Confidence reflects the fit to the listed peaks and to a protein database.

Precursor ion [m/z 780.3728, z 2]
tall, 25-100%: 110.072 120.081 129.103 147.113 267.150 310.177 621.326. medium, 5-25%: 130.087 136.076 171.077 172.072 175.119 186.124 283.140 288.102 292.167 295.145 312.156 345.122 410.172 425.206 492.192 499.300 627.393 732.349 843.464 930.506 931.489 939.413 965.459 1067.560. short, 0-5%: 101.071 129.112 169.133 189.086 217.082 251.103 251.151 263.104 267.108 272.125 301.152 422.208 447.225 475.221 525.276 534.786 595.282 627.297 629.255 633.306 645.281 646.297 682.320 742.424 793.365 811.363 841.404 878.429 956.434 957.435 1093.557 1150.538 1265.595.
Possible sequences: {"FFDGKSEQPVDYK": "99%"}
PTMs: none | Precursor mass error: +0.4 ppm | Cleavages seen: 10 of 12 | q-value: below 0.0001 | Protein: Protein disulfide-isomerase erp38 (erp38, Q92249) | Position in protein: 101-113 | Species: Neurospora crassa | Measured neutral mass: 1558.731 Da
Identified fragments:
- 120.081: imm(F)
- 129.103: y1-H2O
- 310.177: y2
- 267.150: a2
- 621.326: y5
- 147.113: y1
- 312.156: PVD internal
- 425.206: y3
- 130.087: y1-NH3
- 965.459: y8
- 136.076: imm(Y)
- 186.124: GK internal
- 295.145: b2
- 410.172: b3
- 292.167: y2-H2O
- 301.152: DGK internal
- 811.363: b7
- 101.071: imm(Q)
- 1265.595: y11
- 263.104: FD internal
- 682.320: b6
- 878.429: y7
- 633.306: y11++
- 475.221: PVDY internal
- 1093.557: y9
- 189.086: SE-CO internal
- 217.082: SE internal

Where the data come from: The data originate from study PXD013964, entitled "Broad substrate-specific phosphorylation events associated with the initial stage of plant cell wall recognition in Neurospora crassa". The material is from Neurospora crassa. Sample details: strain: FGSC 2489; genotype: wild type; medium: Vogel's salts, pre-grown on 2% sucrose; treatment: D-galacturonic acid + L-rhamnose; dose: 1 mM each; time: 2 minute. Protein digestion was performed with trypsin. The spectra were recorded on Q Exactive.